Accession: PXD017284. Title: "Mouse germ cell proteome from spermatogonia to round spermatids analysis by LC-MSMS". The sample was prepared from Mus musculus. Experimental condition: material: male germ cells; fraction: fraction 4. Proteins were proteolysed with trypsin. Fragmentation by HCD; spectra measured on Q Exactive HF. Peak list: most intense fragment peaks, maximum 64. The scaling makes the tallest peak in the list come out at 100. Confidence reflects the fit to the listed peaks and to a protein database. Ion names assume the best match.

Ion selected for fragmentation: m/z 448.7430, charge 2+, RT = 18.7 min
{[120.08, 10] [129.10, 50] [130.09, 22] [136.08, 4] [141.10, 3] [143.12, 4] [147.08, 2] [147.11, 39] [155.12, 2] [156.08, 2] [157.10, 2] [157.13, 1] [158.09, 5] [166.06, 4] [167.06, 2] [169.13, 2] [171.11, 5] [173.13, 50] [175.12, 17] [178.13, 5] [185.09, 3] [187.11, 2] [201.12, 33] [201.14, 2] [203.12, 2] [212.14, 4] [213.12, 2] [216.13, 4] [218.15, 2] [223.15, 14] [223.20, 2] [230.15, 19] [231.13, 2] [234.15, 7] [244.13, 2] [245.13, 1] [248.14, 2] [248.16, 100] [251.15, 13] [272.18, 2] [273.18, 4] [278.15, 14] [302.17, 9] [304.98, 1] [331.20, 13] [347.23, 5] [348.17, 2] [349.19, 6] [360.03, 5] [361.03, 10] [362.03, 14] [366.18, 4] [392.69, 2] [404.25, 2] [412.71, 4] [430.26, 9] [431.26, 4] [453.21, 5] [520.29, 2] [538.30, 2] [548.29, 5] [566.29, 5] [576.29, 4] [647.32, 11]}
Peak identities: 147.11 is y1 +K, 234.15 is y2 +S, 331.20 is y3 +P, 251.15 is b2 +HL, 366.18 is b3 +D, 453.21 is b4 +S, 566.29 is b5 +L, 129.10 is y1-H2O, 130.09 is y1-NH3, 216.13 is y2-H2O, 348.17 is b3-H2O, 548.29 is b5-H2O, 223.15 is a2, 538.30 is a5
Peptide matches:
- HLDSLPSK	0.99
Elemental formula: C39H65N11O13
Cleavages seen: 6 of 7
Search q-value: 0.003
Protein's organism: Mus musculus
Residues whose order the peaks leave open: H1-L2